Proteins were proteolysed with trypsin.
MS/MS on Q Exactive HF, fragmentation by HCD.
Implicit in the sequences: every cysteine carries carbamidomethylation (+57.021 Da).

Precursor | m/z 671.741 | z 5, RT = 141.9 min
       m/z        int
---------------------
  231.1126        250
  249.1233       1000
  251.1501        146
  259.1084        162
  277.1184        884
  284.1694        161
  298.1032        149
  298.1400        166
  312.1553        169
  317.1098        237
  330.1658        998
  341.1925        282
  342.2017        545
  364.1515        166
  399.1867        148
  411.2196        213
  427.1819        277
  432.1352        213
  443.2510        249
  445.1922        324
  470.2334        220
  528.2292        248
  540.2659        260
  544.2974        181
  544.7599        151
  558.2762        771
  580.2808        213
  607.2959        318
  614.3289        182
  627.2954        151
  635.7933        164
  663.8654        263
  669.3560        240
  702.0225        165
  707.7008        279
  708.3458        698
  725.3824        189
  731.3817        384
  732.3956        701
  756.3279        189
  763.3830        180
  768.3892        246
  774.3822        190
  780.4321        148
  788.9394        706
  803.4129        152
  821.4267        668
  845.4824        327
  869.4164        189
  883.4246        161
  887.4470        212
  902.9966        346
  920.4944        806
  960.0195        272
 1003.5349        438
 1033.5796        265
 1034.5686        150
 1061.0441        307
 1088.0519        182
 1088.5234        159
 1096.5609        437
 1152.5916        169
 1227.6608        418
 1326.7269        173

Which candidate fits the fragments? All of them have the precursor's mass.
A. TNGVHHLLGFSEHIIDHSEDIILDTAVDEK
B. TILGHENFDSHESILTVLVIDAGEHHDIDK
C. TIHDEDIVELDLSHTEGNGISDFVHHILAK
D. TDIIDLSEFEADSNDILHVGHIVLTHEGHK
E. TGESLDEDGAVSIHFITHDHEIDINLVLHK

Chosen: D (TDIIDLSEFEADSNDILHVGHIVLTHEGHK). Counting the matched b and y ions gives 2 for A, 3 for B, 1 for C, 29 for D and 1 for E.

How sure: confident, 99%
Peak identities: y2 at 284.1694, y3 at 341.1925, y4 at 470.2334, y5 at 607.2959, y6 at 708.3458, y7 at 821.4267, y7^2+ at 411.2196, y8 at 920.4944, y9 at 1033.5796, y11 at 1227.6608, y11^2+ at 614.3289, y12 at 1326.7269, y12^2+ at 663.8654, y13^2+ at 732.3956, y14^2+ at 788.9394, y15^2+ at 845.4824, y16^2+ at 902.9966, y17^2+ at 960.0195, y18^2+ at 1003.5349, y18^3+ at 669.3560, y19^2+ at 1061.0441, y19^3+ at 707.7008, y20^2+ at 1096.5609, y20^3+ at 731.3817, y21^3+ at 774.3822, b3 at 330.1658, b4 at 443.2510, b5 at 558.2762, b8 at 887.4470, y7-H2O at 803.4129, y14-NH3^2+ at 780.4321, y20-NH3^2+ at 1088.0519, b3-H2O at 312.1553, b5-H2O at 540.2659, b8-H2O at 869.4164, internal EF-CO at 249.1233, internal LH at 251.1501, internal EF-H2O at 259.1084, internal EF at 277.1184, internal DSN at 317.1098, internal DII at 342.2017, internal SEF at 364.1515, internal DSND at 432.1352, internal DLSE at 445.1922